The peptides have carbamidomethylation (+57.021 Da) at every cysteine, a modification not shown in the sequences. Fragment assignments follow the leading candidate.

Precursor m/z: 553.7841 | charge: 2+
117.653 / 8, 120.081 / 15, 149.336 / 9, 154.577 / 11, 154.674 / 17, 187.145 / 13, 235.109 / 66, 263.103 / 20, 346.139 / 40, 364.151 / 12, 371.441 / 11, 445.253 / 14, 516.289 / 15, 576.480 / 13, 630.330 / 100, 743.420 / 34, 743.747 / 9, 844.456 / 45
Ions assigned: imm(F) (120.08), a(2)+ (235.11), b(2)+ (263.10), b(3)-H2O+ (346.14), b(3)+ (364.15), y(4)+ (445.25), y(5)+ (516.29), y(6)+ (630.33), y(7)+ (743.42), y(8)+ (844.46)
Peptide: DFTLNANVGR
Probability correct: 99%
PTMs: none
Molecular formula: C47H75N15O16
Matched intensity: 80%
Backbone bonds with an ion: 5 of 9
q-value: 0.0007

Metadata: Proteins were subjected to digestion with trypsin. Instrument = Q Exactive; fragmentation = HCD.